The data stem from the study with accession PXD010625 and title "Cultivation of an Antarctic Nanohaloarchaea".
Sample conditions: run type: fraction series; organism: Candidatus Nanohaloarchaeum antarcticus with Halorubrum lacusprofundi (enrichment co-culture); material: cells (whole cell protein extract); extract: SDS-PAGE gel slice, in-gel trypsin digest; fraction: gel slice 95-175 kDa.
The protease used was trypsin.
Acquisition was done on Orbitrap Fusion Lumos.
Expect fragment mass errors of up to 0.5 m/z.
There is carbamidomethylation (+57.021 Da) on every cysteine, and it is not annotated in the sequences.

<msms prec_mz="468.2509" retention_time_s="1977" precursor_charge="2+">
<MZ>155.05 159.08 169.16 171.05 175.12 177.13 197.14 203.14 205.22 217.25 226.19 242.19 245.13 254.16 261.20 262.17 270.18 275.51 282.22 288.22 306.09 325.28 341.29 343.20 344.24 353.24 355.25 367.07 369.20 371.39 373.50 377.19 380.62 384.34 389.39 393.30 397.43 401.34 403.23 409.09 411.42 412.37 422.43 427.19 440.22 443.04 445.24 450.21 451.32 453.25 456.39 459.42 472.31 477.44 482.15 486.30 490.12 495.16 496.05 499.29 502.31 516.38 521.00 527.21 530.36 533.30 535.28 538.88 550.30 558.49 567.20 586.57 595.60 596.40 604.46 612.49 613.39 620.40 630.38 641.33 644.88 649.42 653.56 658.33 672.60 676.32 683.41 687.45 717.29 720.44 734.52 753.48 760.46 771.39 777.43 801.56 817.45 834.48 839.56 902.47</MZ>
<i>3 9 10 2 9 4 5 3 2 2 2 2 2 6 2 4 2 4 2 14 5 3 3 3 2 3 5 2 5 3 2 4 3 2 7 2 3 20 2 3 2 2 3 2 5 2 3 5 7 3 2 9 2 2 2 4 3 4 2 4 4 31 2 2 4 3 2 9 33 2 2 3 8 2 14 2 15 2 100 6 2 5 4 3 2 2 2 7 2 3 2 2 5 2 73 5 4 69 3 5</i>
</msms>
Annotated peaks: 175.12 -> y(1) | 288.22 -> y(2) | 401.34 -> y(3) | 516.38 -> y(4) | 630.38 -> y(5) | 777.43 -> y(6) | 834.48 -> y(7) | 159.08 -> b(2) | 306.09 -> b(3) | 499.29 -> y(4)-NH3 | 613.39 -> y(5)-NH3 | 760.46 -> y(6)-NH3 | 817.45 -> y(7)-NH3 | 459.42 -> precursor-H2O++
Sequences that fit:
- TGFNDLLR | 99%
Elemental formula: C41H66N12O13
Theoretical neutral mass: 934.4872 Da
Precursor mass error: +0.0 ppm
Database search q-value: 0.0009
Measured neutral mass: 934.487 Da